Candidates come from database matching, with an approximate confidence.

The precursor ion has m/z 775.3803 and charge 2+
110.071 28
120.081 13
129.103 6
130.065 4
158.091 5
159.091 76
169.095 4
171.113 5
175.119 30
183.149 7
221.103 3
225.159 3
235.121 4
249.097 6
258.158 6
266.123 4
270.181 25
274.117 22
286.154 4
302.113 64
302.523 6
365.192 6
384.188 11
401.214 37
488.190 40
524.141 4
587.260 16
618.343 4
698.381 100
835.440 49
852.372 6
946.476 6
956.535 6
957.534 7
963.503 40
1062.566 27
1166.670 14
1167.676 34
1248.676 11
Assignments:
175.119: y(1)
401.214: y(3)
698.381: y(6)
835.440: y(7)
963.503: y(8)
1062.566: y(9)
302.113: b(2)
488.190: b(3)
587.260: b(4)
852.372: b(6)
158.091: y(1)-NH3
384.188: y(3)-NH3
946.476: y(8)-NH3
274.117: a(2)
235.121: internal HP
258.158: internal WV-CO
266.123: internal QH
286.154: internal WV
365.192: internal VQH
110.071: imm(H)
159.091: imm(W)
Proposed peptides:
- DWWVQHPTVPER (very strong)
Calculated monoisotopic mass: 1548.7474 Da
Precursor mass error: -0.8 ppm
Explained intensity: 78%
Cleavages seen: 7 of 11
Order taken from the database: D1-W2, P7-V9, P10-E11

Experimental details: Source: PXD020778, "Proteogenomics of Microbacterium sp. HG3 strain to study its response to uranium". The sample material stems from Microbacterium sp. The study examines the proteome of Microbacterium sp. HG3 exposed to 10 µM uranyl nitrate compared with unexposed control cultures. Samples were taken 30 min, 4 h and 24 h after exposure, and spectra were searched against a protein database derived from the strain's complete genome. Sample details: strain: HG3. Peptides were produced with trypsin as the protease. MS/MS acquired on Q Exactive HF.